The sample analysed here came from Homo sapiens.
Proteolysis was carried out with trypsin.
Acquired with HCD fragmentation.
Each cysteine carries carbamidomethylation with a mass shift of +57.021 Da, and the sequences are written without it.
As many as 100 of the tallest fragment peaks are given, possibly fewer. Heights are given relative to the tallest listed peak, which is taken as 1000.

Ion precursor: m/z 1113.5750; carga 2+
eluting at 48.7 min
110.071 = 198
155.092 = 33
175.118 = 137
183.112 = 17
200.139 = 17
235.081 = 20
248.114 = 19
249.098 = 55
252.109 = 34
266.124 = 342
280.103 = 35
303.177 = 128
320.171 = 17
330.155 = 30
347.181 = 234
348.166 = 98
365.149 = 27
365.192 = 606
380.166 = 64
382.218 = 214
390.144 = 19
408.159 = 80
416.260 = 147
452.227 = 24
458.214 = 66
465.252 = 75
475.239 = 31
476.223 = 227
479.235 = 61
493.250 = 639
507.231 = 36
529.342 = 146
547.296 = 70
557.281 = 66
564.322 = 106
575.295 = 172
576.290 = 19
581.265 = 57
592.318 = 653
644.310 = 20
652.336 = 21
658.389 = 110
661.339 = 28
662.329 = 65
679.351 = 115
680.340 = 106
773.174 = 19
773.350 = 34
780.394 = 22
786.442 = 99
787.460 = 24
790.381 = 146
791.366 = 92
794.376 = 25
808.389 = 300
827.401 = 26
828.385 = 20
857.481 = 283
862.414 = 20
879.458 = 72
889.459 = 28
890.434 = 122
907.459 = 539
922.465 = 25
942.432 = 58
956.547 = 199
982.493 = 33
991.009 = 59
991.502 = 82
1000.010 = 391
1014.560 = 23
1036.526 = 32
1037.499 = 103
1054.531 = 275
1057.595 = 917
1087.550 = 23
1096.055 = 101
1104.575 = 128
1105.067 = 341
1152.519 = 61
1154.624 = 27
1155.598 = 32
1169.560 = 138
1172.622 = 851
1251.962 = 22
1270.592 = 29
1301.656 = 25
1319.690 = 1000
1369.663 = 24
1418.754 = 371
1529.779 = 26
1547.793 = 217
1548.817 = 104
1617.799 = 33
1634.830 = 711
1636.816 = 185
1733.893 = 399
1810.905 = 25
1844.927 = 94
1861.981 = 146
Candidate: LNHQVSEVFN(deam)TVAQELLQR, 0.98
Modifications: deamidation on N10
Theoretical neutral mass: 2225.1440 Da
Share of listed intensity explained: 86%
Cleavages seen: 17 of 18
Species: Homo sapiens
Explained peaks: immonium H 110.071, y1 175.118, a2 200.139, int(NH) 252.109, int(HQ) 266.124, y2 303.177, b3-H2O 347.181, b3-NH3 348.166, b3 365.192, int(NHQ) 380.166, y3 416.260, a4 465.252, b4-H2O 475.239, b4-NH3 476.223, int(NHQV) 479.235, b4 493.250, y4 529.342, a5 564.322, b5-NH3 575.295, b5 592.318, y5 658.389, b6-H2O 661.339, b6-NH3 662.329, b6 679.351, a7 780.394, y6 786.442, b7-H2O 790.381, b7-NH3 791.366, b7 808.389, y7 857.481, b8-NH3 890.434, b8 907.459, y8 956.547, y17-H2O++ 991.009, y17-NH3++ 991.502, y17++ 1000.010, b9-H2O 1036.526, b9-NH3 1037.499, b9 1054.531, y9 1057.595, parent-H2O++ 1104.575, parent-NH3++ 1105.067, b10-NH3 1152.519, y10-NH3 1155.598, b10 1169.560, y10 1172.622, b11 1270.592, y11 1319.690, b12 1369.663, y12 1418.754, y13-H2O 1529.779, y13 1547.793, y14-NH3 1617.799, y14 1634.830, y15 1733.893, b16 1810.905, y16-NH3 1844.927